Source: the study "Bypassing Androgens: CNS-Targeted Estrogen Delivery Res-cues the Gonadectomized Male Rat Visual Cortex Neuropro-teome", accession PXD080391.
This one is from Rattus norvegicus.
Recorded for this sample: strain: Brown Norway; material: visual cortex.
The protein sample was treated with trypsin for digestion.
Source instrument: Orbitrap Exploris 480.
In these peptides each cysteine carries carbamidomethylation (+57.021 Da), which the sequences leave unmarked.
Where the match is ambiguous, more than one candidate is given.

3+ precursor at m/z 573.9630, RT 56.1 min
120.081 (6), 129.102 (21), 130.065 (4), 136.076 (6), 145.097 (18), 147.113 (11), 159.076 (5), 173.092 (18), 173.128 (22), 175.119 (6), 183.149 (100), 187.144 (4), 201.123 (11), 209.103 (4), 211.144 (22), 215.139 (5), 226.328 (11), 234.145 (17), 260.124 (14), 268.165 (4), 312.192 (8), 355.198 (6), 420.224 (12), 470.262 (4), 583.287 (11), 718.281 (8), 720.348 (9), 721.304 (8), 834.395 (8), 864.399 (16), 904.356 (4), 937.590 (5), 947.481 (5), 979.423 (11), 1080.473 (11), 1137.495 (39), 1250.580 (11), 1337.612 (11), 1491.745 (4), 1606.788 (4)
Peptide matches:
* LSETVDKLLSESNER	strong, 90%
Calculated mass: 1718.8687 Da
Bonds covered: 6 of 14
Observed mass: 1718.867 Da
Order not shown by the fragments: E3-K7, S10-E14
Fragment matches:
- a2, 173.128
- y1, 175.119
- b2, 201.123
- y6, 721.304
- y7, 834.395
- y8, 947.481
- y14, 1606.788